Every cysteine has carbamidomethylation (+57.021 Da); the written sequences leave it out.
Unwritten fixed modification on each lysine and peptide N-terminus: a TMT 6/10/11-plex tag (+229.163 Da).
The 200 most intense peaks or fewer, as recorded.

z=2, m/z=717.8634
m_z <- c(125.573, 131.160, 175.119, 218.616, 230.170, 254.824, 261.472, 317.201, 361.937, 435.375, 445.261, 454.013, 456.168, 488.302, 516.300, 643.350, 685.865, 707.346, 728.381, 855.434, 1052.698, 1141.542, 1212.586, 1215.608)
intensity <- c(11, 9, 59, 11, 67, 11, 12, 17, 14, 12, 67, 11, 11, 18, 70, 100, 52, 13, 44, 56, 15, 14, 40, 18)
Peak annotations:
  175.119 y1
  707.346 y6
  317.201 b1
  445.261 b2
  516.300 b3
  728.381 b5
  643.350 y6-CH4SO
  855.434 y8-CH4SO
  488.302 a3
  685.865 precursor-CH4SO 2+
  230.170 intact tag
Possible sequences:
#1 SQAPDGM(+15.99)QSLR (confident, 99%)
Modifications: oxidation on M7 | Elemental formula: C55[13C]4H100N17[15N]O21S | Calculated mass: 1433.7136 Da | Share of listed intensity explained: 75% | Bond coverage: 5 of 10 | Taxon: Homo sapiens | Observed mass: 1433.712 Da | Residues whose order the peaks leave open: P4-D5, G6-L10

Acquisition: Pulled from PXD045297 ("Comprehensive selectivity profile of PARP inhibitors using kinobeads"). Material from Homo sapiens was analysed. Conditions of this sample: material: lysate mix of HEK293, K-562, HepG2 cells and placenta; method: kinobeads pull-down, TMT labelled. Peptides were produced with trypsin as the protease.